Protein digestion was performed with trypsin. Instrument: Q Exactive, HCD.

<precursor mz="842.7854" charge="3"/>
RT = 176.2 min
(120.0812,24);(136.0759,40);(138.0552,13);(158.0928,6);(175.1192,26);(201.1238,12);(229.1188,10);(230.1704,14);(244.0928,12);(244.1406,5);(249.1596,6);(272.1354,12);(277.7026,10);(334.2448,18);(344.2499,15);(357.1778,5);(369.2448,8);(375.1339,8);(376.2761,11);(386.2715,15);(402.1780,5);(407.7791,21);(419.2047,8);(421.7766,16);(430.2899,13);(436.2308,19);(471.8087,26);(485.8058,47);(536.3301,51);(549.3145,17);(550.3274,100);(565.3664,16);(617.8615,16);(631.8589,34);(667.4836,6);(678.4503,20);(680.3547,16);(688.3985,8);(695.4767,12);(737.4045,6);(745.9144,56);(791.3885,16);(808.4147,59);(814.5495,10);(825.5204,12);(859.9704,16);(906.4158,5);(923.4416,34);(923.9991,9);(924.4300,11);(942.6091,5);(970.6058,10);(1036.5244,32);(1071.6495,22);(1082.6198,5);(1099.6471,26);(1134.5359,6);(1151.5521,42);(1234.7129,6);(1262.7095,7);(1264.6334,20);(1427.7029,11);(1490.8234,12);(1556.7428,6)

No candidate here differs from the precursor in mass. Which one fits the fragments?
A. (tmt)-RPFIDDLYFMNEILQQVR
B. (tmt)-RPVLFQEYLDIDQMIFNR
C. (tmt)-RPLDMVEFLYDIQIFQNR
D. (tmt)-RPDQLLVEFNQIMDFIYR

(tmt)-RPVLFQEYLDIDQMIFNR (B). How many b and y ions does each candidate match? 2 for A, 25 for B, 2 for C and 3 for D.

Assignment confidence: 0.99
Fragment matches: immonium F at 120.0812 | immonium Y at 136.0759 | y1-NH3 at 158.0928 | y1 at 175.1192 | int. LD-CO at 201.1238 | int. LD at 229.1188 | whole tag at 230.1704 | int. DQ at 244.0928 | y2-NH3 at 272.1354 | int. IDQ at 357.1778 | int. DQM at 375.1339 | b1 at 386.2715 | y3-NH3 at 419.2047 | b5²⁺ at 421.7766 | y3 at 436.2308 | b6²⁺ at 485.8058 | y4 at 549.3145 | b7²⁺ at 550.3274 | b3-NH3 at 565.3664 | b8²⁺ at 631.8589 | a4 at 667.4836 | b4-NH3 at 678.4503 | y5 at 680.3547 | b9²⁺ at 688.3985 | b4 at 695.4767 | b10-NH3²⁺ at 737.4045 | b10²⁺ at 745.9144 | y6-NH3 at 791.3885 | y6 at 808.4147 | b5-NH3 at 825.5204 | b12²⁺ at 859.9704 | y7-NH3 at 906.4158 | y7 at 923.4416 | b13²⁺ at 923.9991 | a6 at 942.6091 | b6 at 970.6058 | y8 at 1036.5244 | a7 at 1071.6495 | b7-NH3 at 1082.6198 | b7 at 1099.6471 | y9-NH3 at 1134.5359 | y9 at 1151.5521 | a8 at 1234.7129 | b8 at 1262.7095 | y10 at 1264.6334 | y11 at 1427.7029 | b10 at 1490.8234 | y12 at 1556.7428